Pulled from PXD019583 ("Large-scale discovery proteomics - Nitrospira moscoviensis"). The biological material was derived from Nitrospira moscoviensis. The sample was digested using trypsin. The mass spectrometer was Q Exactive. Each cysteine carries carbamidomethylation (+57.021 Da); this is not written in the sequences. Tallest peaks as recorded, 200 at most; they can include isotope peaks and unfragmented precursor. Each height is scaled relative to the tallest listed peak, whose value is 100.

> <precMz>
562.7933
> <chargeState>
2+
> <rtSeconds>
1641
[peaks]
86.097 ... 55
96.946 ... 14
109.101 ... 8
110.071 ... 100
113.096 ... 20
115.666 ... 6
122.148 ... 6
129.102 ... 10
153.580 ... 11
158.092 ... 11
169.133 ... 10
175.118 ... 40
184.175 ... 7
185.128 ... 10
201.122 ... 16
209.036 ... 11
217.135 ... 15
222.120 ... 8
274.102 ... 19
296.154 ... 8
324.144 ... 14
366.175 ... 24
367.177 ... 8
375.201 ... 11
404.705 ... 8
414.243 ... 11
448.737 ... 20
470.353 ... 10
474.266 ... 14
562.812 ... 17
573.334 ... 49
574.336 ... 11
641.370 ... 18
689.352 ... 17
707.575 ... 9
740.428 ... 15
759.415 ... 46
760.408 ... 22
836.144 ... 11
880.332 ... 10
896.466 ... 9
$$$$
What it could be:
1. VEHWVVAER [0.99]
Modifications: none; Monoisotopic mass: 1123.5774 Da; Explained intensity: 51%; Backbone bonds with an ion: 6 of 8; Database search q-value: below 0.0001; Organism: Nitrospira moscoviensis
Fragment matches:
175.118  y1
375.201  y3
474.266  y4
573.334  y5
759.415  y6
896.466  y7
448.737  y7^2
366.175  b3
158.092  y1-17
201.122  a2
324.144  internal-HW
110.071  imm(H)
367.177  b3 isotope
574.336  y5 isotope